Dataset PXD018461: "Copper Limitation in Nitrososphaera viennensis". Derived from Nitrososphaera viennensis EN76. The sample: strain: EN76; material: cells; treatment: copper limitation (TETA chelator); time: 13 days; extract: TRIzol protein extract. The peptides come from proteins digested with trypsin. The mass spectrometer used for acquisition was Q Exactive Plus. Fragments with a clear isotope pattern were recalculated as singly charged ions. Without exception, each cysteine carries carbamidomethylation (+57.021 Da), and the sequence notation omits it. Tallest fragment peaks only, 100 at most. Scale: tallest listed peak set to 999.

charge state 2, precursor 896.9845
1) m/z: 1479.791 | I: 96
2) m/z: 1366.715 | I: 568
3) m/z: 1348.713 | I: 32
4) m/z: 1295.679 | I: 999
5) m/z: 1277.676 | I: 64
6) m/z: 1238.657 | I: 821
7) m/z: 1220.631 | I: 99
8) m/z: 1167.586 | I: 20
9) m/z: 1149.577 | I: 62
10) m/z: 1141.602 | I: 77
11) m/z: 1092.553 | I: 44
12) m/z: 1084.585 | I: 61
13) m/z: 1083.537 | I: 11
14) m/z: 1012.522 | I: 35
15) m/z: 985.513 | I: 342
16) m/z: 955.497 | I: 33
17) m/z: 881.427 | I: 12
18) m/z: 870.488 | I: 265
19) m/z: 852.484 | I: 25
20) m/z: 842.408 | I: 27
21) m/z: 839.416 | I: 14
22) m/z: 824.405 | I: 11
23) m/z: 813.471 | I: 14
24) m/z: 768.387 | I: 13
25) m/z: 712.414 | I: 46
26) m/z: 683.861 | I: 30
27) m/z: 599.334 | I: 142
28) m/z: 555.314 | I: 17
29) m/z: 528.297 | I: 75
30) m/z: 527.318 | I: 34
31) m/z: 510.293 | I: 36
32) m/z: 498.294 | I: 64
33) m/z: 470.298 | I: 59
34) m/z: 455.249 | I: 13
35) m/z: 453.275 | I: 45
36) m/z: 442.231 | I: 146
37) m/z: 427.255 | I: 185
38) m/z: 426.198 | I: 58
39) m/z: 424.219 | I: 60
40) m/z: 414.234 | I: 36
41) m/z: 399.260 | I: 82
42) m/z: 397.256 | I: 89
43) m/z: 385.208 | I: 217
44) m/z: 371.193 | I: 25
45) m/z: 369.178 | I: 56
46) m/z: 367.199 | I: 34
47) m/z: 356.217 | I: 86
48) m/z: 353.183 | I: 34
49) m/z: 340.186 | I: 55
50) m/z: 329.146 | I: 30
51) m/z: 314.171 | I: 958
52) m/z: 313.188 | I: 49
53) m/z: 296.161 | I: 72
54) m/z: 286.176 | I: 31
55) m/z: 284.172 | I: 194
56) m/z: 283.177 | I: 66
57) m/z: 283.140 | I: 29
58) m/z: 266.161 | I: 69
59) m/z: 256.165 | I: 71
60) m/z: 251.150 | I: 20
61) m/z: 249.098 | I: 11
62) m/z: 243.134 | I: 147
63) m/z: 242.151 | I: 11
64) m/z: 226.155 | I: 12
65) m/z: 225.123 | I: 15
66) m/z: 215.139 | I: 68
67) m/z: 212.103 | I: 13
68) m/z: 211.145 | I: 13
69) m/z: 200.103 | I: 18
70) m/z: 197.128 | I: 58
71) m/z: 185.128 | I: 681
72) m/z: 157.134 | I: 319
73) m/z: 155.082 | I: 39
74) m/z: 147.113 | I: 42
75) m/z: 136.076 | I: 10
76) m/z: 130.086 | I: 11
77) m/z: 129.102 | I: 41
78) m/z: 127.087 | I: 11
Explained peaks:
147.113 → y1
284.172 → y2
397.256 → y3
528.297 → y4
599.334 → y5
712.414 → y6
813.471 → y7
870.488 → y8
985.513 → y9
1084.585 → y10
1141.602 → y11
1238.657 → y12
1295.679 → y13
1366.715 → y14
683.861 → y14++
1479.791 → y15
185.128 → b2
314.171 → b3
427.255 → b4
498.294 → b5
555.314 → b6
129.102 → y1-H2O
130.086 → y1-NH3
266.161 → y2-H2O
852.484 → y8-H2O
1277.676 → y13-H2O
1348.713 → y14-H2O
296.161 → b3-H2O
157.134 → a2
286.176 → a3
399.260 → a4
470.298 → a5
527.318 → a6
127.087 → int(GP-CO)
155.082 → int(GP)
197.128 → int(TI-H2O)
212.103 → int(GPG)
215.139 → int(TI)
225.123 → int(LE-H2O)
242.151 → int(IAG)
243.134 → int(LE)
251.150 → int(LH)
283.140 → int(AGPG)
329.146 → int(GVDG)
356.217 → int(LEI)
369.178 → int(PGVD)
371.193 → int(EIAG)
426.198 → int(PGVDG)
Proposed sequence: ALEIAGPGVDGTIAMLHK - 99%
Chemical formula: C79H133N21O24S | Calculated mass: 1791.9553 Da | Precursor mass error: -0.5 ppm | Cleavages seen: 16 of 17 | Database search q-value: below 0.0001 | Precursor neutral mass: 1791.954 Da | Order not shown by the fragments: A1-L2